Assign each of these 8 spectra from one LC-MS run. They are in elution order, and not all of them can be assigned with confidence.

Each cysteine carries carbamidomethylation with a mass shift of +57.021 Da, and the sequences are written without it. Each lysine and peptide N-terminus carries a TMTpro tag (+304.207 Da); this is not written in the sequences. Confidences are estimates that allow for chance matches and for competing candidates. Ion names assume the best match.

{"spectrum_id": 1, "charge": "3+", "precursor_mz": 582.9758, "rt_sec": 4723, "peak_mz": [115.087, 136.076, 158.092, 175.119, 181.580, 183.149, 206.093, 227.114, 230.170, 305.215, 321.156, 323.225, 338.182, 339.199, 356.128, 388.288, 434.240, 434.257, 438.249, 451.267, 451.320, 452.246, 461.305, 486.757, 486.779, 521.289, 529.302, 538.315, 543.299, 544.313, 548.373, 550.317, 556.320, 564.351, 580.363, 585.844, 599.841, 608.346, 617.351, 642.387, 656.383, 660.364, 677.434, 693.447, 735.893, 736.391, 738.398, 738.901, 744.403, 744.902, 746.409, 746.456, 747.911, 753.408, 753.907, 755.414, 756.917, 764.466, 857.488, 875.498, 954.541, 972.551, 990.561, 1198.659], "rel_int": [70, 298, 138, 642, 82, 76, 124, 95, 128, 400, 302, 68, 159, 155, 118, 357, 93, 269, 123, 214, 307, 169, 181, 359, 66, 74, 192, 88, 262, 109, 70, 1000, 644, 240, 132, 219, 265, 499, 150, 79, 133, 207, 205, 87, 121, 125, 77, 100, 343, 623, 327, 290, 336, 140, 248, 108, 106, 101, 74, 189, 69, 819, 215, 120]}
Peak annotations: 175.12 [y(1) +R], 338.18 [y(2) +Y], 451.27 [y(3) +I], 564.35 [y(4) +I], 677.43 [y(5) +I], 434.26 [b(1) +E], 521.29 [b(2) +S], 339.20 [b(3)^2+ +R], 452.25 [b(5)^2+ +PE], 158.09 [y(1)-NH3], 321.16 [y(2)-NH3], 434.24 [y(3)-NH3], 746.46 [y(6)-H3PO4], 875.50 [y(7)-H3PO4], 438.25 [y(7)-H3PO4^2+], 972.55 [y(8)-H3PO4], 486.78 [y(8)-H3PO4^2+], 608.35 [y(10)-H3PO4^2+], 660.36 [b(3)-NH3], 486.76 [b(6)-H3PO4^2+], 543.30 [b(7)-H3PO4^2+], 599.84 [b(8)-H3PO4^2+], 656.38 [b(9)-H3PO4^2+], 550.32 [p-H3PO4^3+], 136.08 [immonium Y], 305.22 [tag ion]
Peptide candidates: {"ESRPES(ph)IIIYR": "near certain"}
Elemental formula: C68[13C]7H125N18[15N]2O25P
Explained intensity: 53%
Taxon: Homo sapiens

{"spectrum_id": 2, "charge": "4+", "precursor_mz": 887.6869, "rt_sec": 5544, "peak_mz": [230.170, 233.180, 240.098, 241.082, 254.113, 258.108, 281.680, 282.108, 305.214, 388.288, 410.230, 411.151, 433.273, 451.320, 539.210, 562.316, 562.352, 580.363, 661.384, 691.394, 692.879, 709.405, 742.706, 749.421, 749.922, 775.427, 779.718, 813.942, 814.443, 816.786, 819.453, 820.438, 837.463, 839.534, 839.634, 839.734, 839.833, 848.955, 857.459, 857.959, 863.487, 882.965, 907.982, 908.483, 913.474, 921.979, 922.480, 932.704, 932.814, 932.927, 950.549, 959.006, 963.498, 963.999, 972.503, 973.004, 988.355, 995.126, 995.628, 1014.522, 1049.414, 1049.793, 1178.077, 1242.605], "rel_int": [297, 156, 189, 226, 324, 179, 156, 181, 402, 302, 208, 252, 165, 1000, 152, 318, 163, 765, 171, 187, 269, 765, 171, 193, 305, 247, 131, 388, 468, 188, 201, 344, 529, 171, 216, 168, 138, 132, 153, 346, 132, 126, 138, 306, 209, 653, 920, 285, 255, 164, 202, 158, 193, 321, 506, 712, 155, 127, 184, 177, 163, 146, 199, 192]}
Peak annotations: 451.32 [y(1) +K], 580.36 [y(2) +E], 709.41 [y(3) +E], 837.46 [y(4) +Q], 950.55 [y(5) +I], 433.27 [b(1) +Q], 562.32 [b(2) +E], 661.38 [b(3) +V], 775.43 [b(4) +N], 692.88 [b(9)^2+], 749.42 [b(10)^2+ +I], 813.94 [b(11)^2+ +E], 857.46 [b(12)^2+ +S], 921.98 [b(13)^2+ +E], 972.50 [b(14)^2+ +T], 562.35 [y(2)-H2O], 281.68 [y(2)-H2O^2+], 691.39 [y(3)-H2O], 819.45 [y(4)-H2O], 820.44 [y(4)-NH3], 410.23 [y(4)-H2O^2+], 913.47 [b(13)-NH3^2+], 963.50 [b(14)-H2O^2+], 964.00 [b(14)-NH3^2+], 1014.52 [b(15)-NH3^2+], 240.10 [internal QE-H2O], 258.11 [internal QE], 305.21 [tag ion], 749.92 [b(10)^2+ iso1], 814.44 [b(11)^2+ iso1], 922.48 [b(13)^2+ iso1], 973.00 [b(14)^2+ iso1]
Peptide candidates: {"QEVNPVRQEIESETTS(ph)EEQIQEEK": "toss-up", "QEVNPVRQEIESET(ph)TSEEQIQEEK": "long shot", "QEVNPVRQEIESETT(ph)SEEQIQEEK": "long shot"}
Taxon: Homo sapiens

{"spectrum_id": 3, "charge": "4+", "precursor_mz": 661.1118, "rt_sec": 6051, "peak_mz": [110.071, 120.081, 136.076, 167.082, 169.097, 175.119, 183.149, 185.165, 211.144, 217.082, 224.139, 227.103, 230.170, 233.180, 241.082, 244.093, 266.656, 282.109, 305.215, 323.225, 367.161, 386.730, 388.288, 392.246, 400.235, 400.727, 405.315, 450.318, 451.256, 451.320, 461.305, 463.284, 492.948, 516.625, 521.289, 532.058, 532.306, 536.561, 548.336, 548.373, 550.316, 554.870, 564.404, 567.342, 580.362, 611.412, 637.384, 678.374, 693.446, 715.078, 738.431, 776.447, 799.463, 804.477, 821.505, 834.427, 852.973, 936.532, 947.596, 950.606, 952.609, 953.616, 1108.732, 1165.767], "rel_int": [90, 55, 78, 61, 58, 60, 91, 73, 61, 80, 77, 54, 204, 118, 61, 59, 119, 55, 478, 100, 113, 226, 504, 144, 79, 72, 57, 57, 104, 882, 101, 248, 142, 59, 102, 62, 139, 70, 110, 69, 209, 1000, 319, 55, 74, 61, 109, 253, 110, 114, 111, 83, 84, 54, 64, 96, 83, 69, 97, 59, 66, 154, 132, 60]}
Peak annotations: 451.32 [y(1) +K], 564.40 [y(2) +L], 693.45 [y(3) +E], 821.51 [y(4) +Q], 936.53 [y(5) +D], 392.25 [b(1) +S], 463.28 [b(2) +A], 550.32 [b(3) +S], 678.37 [b(4) +Q], 804.48 [y(4)-NH3], 532.31 [b(3)-H2O], 834.43 [b(6)-H3PO4], 776.45 [internal DKLD], 305.22 [tag ion]
Peptide candidates: {"SASQS(ph)SLDKLDQELK": "toss-up", "SASQSS(ph)LDKLDQELK": "toss-up"}
Taxon: Homo sapiens

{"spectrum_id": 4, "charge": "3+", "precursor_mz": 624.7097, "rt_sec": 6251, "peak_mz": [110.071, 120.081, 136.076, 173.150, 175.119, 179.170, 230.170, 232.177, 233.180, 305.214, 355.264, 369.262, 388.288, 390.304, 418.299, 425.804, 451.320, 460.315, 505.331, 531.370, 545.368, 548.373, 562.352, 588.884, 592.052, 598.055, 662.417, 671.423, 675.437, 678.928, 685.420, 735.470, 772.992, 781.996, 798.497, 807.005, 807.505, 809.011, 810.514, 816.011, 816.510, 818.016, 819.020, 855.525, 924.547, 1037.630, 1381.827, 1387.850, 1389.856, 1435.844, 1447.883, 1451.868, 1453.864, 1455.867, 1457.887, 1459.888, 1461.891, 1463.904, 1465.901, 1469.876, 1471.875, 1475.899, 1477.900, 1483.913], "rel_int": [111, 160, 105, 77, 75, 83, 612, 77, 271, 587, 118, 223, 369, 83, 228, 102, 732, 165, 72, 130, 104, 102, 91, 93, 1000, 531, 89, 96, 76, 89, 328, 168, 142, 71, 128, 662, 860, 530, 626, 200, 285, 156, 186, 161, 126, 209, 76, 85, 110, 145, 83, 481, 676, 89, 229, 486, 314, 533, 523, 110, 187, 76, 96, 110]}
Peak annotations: 451.32 [y(1) +K], 855.53 [y(4) +YQL], 369.26 [b(1)^2+ +K], 425.80 [b(2)^2+ +I], 675.44 [y(3)-NH3], 924.55 [y(5)-H3PO4], 1037.63 [y(6)-H3PO4], 460.32 [b(3)-H3PO4^2+], 662.42 [b(6)-H3PO4^2+], 592.05 [p-H3PO4^3+], 136.08 [immonium Y], 305.21 [tag ion]
Peptide candidates: {"KIS(ph)YQLK": "very likely"}
Elemental formula: C65[13C]21H146N13[15N]6O23P
Explained intensity: 22%
Taxon: Homo sapiens

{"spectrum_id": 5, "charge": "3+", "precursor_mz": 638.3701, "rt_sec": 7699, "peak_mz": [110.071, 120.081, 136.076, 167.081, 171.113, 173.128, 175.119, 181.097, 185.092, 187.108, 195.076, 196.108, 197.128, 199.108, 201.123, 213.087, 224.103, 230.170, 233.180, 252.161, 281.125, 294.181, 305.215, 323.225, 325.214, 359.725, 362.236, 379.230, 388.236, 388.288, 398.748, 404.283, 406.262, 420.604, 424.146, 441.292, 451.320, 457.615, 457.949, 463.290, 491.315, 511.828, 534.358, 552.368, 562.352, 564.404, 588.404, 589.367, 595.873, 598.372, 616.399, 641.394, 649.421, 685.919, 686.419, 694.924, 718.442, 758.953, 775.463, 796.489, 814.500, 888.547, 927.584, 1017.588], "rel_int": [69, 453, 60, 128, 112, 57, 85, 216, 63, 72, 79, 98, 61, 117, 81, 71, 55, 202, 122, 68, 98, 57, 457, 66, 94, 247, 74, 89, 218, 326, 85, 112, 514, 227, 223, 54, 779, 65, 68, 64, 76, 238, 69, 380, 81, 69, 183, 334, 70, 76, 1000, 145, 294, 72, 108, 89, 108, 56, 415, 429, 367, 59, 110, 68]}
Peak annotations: 451.32 [y(1) +K], 552.37 [y(2) +T], 649.42 [y(3) +P], 325.21 [y(3)^2+], 406.26 [b(1) +T], 616.40 [b(3) +PL], 814.50 [b(5) +PT], 927.58 [b(6) +I], 534.36 [y(2)-H2O], 718.44 [y(4)-H3PO4], 359.73 [y(4)-H3PO4^2+], 775.46 [y(5)-H3PO4], 388.24 [y(5)-H3PO4^2+], 888.55 [y(6)-H3PO4], 796.49 [b(5)-H2O], 588.40 [a(3)], 171.11 [internal IG], 181.10 [internal PT-H2O], 199.11 [internal PT], 305.22 [tag ion]
Peptide candidates: {"TPLPTIIGS(ph)PTK": "near certain"}
Elemental formula: C72[13C]14H148N15[15N]4O26P
Explained intensity: 56%
Taxon: Homo sapiens

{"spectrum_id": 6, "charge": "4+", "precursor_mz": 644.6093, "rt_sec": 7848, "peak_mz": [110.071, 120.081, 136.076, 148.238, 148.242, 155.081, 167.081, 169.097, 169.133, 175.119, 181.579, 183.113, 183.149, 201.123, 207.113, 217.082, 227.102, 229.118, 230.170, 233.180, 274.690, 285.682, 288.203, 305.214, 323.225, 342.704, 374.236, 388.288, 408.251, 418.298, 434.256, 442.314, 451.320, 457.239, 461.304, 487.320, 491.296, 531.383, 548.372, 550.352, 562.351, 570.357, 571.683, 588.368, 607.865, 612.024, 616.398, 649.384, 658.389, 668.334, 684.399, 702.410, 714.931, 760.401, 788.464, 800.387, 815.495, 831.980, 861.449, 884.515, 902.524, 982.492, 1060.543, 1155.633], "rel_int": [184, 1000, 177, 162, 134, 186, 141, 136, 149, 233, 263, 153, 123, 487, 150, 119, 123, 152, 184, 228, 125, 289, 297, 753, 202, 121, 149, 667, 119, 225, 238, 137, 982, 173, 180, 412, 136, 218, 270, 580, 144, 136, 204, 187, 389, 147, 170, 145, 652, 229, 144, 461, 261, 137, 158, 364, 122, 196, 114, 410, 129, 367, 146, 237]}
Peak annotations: 451.32 [y(1) +K], 442.31 [y(2)^2+ +K], 550.35 [y(4)^2+ +SE], 607.87 [y(5)^2+ +D], 658.39 [y(6)^2+ +T], 714.93 [y(7)^2+ +L], 788.46 [y(8)^2+ +F], 831.98 [y(9)^2+ +S], 800.39 [b(4)], 649.38 [y(6)-H2O^2+], 487.32 [b(2)-H3PO4], 588.37 [b(3)-H3PO4], 668.33 [b(3)-H2O], 702.41 [b(4)-H3PO4], 815.50 [b(5)-H3PO4], 902.52 [b(6)-H3PO4], 982.49 [b(6)-H2O], 183.11 [internal LS-H2O], 201.12 [internal LS], 217.08 [internal TD], 562.35 [internal EK], 120.08 [immonium F], 305.21 [tag ion]
Peptide candidates: {"S(ph)LTNLSFLTDSEKK": "near certain"}
Elemental formula: C93[13C]21H191N20[15N]6O37P
Explained intensity: 51%
Taxon: Homo sapiens

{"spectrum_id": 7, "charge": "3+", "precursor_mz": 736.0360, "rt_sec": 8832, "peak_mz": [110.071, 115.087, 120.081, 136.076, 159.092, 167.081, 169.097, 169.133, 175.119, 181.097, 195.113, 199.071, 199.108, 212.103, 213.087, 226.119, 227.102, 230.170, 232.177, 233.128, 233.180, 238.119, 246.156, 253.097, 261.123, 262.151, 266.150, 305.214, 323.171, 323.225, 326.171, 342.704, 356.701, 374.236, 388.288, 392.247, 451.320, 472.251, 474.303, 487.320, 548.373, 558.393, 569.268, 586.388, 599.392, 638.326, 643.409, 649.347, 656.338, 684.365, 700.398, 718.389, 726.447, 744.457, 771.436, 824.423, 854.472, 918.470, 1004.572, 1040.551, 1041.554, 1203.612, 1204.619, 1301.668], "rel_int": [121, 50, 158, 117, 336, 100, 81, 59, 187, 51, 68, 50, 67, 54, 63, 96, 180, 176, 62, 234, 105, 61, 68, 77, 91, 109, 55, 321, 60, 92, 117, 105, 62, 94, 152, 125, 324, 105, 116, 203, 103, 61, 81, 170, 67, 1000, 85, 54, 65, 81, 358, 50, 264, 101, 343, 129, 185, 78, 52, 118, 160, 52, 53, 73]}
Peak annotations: 175.12 [y(1) +R], 262.15 [y(2) +S], 474.30 [y(4) +VI], 700.40 [y(6) +PE], 771.44 [y(7) +A], 918.47 [y(8) +M(ox)], 684.37 [b(3) +S(ph)LV], 854.47 [y(8)-CH4SO], 1040.55 [y(9)-CH4SO], 1203.61 [y(10)-CH4SO], 487.32 [b(2)-H3PO4], 586.39 [b(3)-H3PO4], 643.41 [b(4)-H3PO4], 744.46 [b(5)-H3PO4], 824.42 [b(5)-H2O], 1004.57 [b(7)-H3PO4], 326.17 [internal PEV], 136.08 [immonium Y], 159.09 [immonium W], 305.21 [tag ion], 1204.62 [y(10)-CH4SO iso1]
Peptide candidates: {"S(ph)LVGTPYWM(ox)APEVISR": "near certain"}
Elemental formula: C91[13C]7H154N21[15N]2O30PS
Explained intensity: 39%

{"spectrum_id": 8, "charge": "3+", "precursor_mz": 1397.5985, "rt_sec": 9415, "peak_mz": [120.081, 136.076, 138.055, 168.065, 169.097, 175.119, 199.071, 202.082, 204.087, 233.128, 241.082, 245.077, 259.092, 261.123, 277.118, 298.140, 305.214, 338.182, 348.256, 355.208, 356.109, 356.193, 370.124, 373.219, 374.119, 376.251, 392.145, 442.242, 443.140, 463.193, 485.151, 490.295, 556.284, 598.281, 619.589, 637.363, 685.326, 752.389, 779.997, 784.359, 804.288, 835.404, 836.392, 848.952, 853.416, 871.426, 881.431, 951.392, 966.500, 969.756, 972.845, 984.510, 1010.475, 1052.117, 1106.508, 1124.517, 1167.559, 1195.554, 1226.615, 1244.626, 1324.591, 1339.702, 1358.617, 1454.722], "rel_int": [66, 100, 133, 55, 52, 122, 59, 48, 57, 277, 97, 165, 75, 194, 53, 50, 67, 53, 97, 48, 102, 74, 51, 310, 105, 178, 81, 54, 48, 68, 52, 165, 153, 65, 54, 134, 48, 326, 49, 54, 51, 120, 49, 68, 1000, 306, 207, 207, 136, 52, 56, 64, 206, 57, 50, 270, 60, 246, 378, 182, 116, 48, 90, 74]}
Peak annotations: 175.12 [y(1) +R], 373.22 [y(3) +PT], 951.39 [y(8)], 1324.59 [y(11) +PYI], 376.25 [b(1) +A], 490.30 [b(2) +N], 637.36 [b(3) +F], 752.39 [b(4) +D], 881.43 [b(5) +E], 1010.48 [b(6) +E], 1124.52 [b(7) +N], 1195.55 [b(8) +A], 1358.62 [b(9) +Y], 355.21 [y(3)-H2O], 356.19 [y(3)-NH3], 442.24 [y(4)-H3PO4], 556.28 [y(5)-H3PO4], 685.33 [y(6)-H3PO4], 853.42 [y(8)-H3PO4], 966.50 [y(9)-H3PO4], 1226.62 [y(11)-H3PO4], 1339.70 [y(12)-H3PO4], 1454.72 [y(13)-H3PO4], 1106.51 [b(7)-H2O], 348.26 [a(1)], 1167.56 [a(8)], 169.10 [internal PA], 202.08 [internal SN], 233.13 [internal PY-CO], 241.08 [internal EE-H2O], 245.08 [internal DE], 259.09 [internal EE], 261.12 [internal PY], 277.12 [internal FE], 298.14 [internal PAE], 356.11 [internal DEE-H2O], 374.12 [internal DEE], 392.15 [internal FDE], 120.08 [immonium F], 136.08 [immonium Y], 305.21 [tag ion]
Peptide candidates: {"ANFDEENAYFEDEEEDSSNVDLPYIPAENS(ph)PTR": "near certain"}
Elemental formula: C171[13C]7H258N41[15N]2O72P
Explained intensity: 78%
Taxon: Homo sapiens

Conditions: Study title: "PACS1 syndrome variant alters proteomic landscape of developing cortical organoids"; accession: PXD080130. Sample: Homo sapiens. Conditions of this sample: material: cortical organoids. The digesting enzyme was trypsin. Instrument: Orbitrap Fusion Lumos (fragmentation by HCD).